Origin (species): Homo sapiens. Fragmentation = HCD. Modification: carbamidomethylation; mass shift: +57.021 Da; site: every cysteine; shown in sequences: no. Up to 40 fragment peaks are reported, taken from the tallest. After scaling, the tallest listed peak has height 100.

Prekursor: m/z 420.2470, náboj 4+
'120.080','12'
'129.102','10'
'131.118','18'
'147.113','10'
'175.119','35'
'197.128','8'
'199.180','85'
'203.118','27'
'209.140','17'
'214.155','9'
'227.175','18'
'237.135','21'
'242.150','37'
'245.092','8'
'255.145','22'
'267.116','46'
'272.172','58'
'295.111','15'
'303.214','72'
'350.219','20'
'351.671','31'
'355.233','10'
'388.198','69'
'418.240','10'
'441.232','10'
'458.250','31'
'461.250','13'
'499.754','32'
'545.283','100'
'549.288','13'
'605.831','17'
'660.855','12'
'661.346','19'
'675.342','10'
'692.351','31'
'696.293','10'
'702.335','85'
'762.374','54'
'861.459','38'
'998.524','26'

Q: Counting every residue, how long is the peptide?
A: Residues: 14.

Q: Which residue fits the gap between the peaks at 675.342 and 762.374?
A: The step is 87.032; serine (S) has residue mass 87.032 and matches it.

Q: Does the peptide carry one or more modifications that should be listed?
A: Nope.

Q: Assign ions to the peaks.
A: {"y_1": 175.12, "a_2": 199.18, "b_2": 227.18, "y_2": 303.21, "internal-LVH": 350.22, "internal-ILQ": 355.23, "y_3": 418.24, "y_8^2+": 499.75, "y_9^2+": 549.29, "y_10^2+": 605.83, "y_11-H2O^2+": 660.86, "y_11-NH3^2+": 661.35, "y_5": 675.34, "y_6": 762.37}

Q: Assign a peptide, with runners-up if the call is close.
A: LILQLVHVSQEDKR 99%

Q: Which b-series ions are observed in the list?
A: b2.

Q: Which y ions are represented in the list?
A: y1, y2, y3, y5, y6, y8, y9 and y10.

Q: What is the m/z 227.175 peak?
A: m/z 227.175 is assigned as b_2, that is, the first 2 residues (LI), charge 1+.

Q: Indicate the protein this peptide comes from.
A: Dynamin-1-like protein (DNM1L, O00429), residues 63 to 76.